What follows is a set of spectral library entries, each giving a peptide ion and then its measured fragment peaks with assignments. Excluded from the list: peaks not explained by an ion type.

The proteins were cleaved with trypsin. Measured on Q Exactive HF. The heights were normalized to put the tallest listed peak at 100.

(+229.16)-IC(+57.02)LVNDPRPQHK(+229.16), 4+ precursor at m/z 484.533
```text
mass=110.072, height=23 "immonium H"
mass=133.044, height=7 "immonium C(cam)"
mass=230.171, height=25 "whole tag"
mass=254.162, height=16 "int. PR"
mass=257.171, height=6 "y2++"
mass=315.260, height=6 "a1"
mass=331.206, height=10 "y6+++"
mass=343.255, height=16 "b1"
mass=369.727, height=5 "y4++"
mass=376.277, height=19 "y1"
mass=475.291, height=6 "a2"
mass=479.275, height=7 "int. PRPQ"
mass=487.793, height=7 "y6-NH3++"
mass=496.305, height=100 "y6++"
mass=503.287, height=46 "b2"
mass=513.336, height=6 "y2"
mass=588.377, height=9 "a3"
mass=616.371, height=18 "b3"
mass=738.447, height=11 "y4"
```
Estimated confidence: firm

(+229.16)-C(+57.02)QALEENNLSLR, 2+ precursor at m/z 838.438
```text
mass=158.092, height=12 "y1-NH3"
mass=175.120, height=93 "y1"
mass=230.171, height=100 "whole tag"
mass=362.207, height=43 "a1"
mass=390.201, height=44 "b1"
mass=490.268, height=18 "a2"
mass=518.262, height=48 "b2"
mass=589.297, height=49 "b3"
mass=699.380, height=13 "y6-NH3"
mass=702.380, height=42 "b4"
mass=716.403, height=55 "y6"
mass=831.427, height=19 "b5"
mass=845.445, height=18 "y7"
mass=960.472, height=17 "b6"
mass=1158.613, height=17 "y10"
mass=1188.556, height=16 "b8"
```
Estimated confidence: firm

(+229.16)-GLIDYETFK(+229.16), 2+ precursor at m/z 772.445
```text
mass=136.076, height=8 "immonium Y"
mass=230.171, height=100 "whole tag"
mass=259.197, height=7 "a1"
mass=287.193, height=36 "b1"
mass=372.282, height=27 "a2"
mass=376.276, height=30 "y1"
mass=400.277, height=35 "b2"
mass=485.365, height=7 "a3"
mass=513.362, height=25 "b3"
mass=523.346, height=22 "y2"
mass=624.391, height=25 "y3"
mass=628.388, height=71 "b4"
mass=791.451, height=7 "b5"
mass=916.495, height=20 "y5"
mass=920.492, height=30 "b6"
mass=1031.524, height=9 "y6"
```
Estimated confidence: firm

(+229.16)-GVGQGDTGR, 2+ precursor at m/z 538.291
```text
mass=112.088, height=16 "immonium R-NH3"
mass=158.093, height=28 "y1-NH3"
mass=175.120, height=45 "y1"
mass=186.087, height=3 "int. GQ"
mass=215.114, height=13 "y2-NH3"
mass=230.171, height=37 "whole tag"
mass=232.141, height=4 "y2"
mass=287.192, height=22 "b1"
mass=316.162, height=10 "y3-NH3"
mass=333.189, height=100 "y3"
mass=358.266, height=15 "a2"
mass=386.261, height=16 "b2"
mass=443.282, height=15 "b3"
mass=571.340, height=9 "b4"
mass=628.361, height=5 "b5"
mass=743.389, height=52 "b6"
```
Estimated confidence: firm

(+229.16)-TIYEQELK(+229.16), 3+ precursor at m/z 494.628
```text
mass=101.072, height=18 "immonium Q"
mass=102.056, height=42 "immonium E"
mass=136.076, height=95 "immonium Y"
mass=230.171, height=49 "whole tag"
mass=293.113, height=4 "int. YE"
mass=303.223, height=5 "a1"
mass=331.219, height=49 "b1"
mass=364.729, height=10 "y4-H2O++"
mass=376.277, height=100 "y1"
mass=416.308, height=15 "a2"
mass=426.293, height=5 "b2-H2O"
mass=444.303, height=79 "b2"
mass=489.362, height=55 "y2"
mass=579.370, height=12 "a3"
mass=600.392, height=4 "y3-H2O"
mass=607.367, height=54 "b3"
mass=618.404, height=28 "y3"
mass=708.412, height=13 "a4"
mass=729.436, height=5 "y4-NH3"
mass=736.412, height=24 "b4"
mass=864.465, height=9 "b5"
mass=993.511, height=3 "b6"
```
Estimated confidence: firm

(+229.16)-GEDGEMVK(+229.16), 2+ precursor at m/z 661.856
```text
mass=102.055, height=5 "immonium E"
mass=230.171, height=100 "whole tag"
mass=287.192, height=8 "b1"
mass=376.277, height=46 "y1"
mass=388.240, height=7 "a2"
mass=475.347, height=14 "y2"
mass=531.263, height=68 "b3"
mass=588.286, height=5 "b4"
mass=606.386, height=22 "y3"
mass=689.333, height=15 "a5"
mass=717.326, height=36 "b5"
mass=792.451, height=27 "y5"
mass=820.372, height=5 "a6"
mass=848.367, height=30 "b6"
mass=907.477, height=8 "y6"
mass=947.434, height=18 "b7"
```
Estimated confidence: firm